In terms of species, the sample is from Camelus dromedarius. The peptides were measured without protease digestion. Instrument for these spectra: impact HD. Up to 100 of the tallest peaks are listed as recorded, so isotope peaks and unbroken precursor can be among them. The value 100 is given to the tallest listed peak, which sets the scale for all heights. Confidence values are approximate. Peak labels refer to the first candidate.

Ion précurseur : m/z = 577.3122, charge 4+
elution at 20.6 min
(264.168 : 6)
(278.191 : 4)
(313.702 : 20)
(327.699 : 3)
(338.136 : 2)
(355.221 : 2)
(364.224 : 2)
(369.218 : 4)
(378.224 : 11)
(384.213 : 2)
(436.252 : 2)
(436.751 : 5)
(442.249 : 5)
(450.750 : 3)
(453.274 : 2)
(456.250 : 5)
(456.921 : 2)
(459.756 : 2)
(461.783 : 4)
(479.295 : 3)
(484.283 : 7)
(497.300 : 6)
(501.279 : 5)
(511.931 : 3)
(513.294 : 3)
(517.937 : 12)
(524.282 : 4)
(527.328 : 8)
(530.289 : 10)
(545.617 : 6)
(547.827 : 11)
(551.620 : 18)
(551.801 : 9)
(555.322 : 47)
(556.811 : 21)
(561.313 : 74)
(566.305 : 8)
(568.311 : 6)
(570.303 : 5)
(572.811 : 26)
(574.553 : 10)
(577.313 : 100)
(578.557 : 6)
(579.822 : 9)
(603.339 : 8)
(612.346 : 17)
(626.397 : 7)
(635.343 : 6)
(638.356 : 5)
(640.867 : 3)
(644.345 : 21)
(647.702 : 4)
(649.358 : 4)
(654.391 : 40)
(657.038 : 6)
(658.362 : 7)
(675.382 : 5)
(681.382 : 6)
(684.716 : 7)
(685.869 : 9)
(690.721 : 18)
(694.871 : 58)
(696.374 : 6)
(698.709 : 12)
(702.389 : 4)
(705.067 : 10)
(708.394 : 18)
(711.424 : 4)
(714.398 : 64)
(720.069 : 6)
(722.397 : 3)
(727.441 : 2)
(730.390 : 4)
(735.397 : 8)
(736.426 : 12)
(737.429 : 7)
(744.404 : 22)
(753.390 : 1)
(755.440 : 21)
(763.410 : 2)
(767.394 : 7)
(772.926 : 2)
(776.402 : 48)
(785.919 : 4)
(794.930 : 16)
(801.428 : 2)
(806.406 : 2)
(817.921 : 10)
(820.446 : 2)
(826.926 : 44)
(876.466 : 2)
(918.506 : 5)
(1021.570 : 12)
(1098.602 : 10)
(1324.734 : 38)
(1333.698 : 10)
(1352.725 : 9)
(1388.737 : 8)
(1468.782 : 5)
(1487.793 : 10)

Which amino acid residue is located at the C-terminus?
M = methionine.

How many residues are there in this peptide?
Number of residues: 20.

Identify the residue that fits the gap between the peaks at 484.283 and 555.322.
They sit 71.039 apart, and that matches alanine (A) (residue mass 71.037).

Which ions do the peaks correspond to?
327.699 b6++, 338.136 y3+, 369.218 b7-H2O++, 378.224 b7++, 450.750 b8-H2O++, 459.756 b8++, 484.283 b4+, 501.279 b9-H2O++, 517.937 y13+++, 527.328 a5+, 547.827 y10-CH4SO++, 551.620 y14+++, 555.322 b5+, 561.313 prec-CH4SO++++, 572.811 prec-H2O++++, 577.313 prec++++, 579.822 y10++, 612.346 y11-CH4SO++, 626.397 a6+, 635.343 y11-H2O++, 644.345 y11++, 654.391 b6+, 657.038 b17+++, 685.869 y12-H2O++, 690.721 b18+++, 694.871 y12++, 714.398 b19+++, 744.404 y13-CH4SO++, 755.440 b7+, 767.394 y13-H2O++, 776.402 y13++, 794.930 y14-CH4SO++, 817.921 y14-H2O++, 826.926 y14++, 876.466 y15++, 918.506 b8+, 1021.570 y9+, 1324.734 y12-CH4SO+, 1388.737 y12+, 1487.793 y13-CH4SO+

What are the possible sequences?
VIRDAVTYTEHAKRKTVTAM[+15.9949]
Estimated confidence: confident
Competing matches: none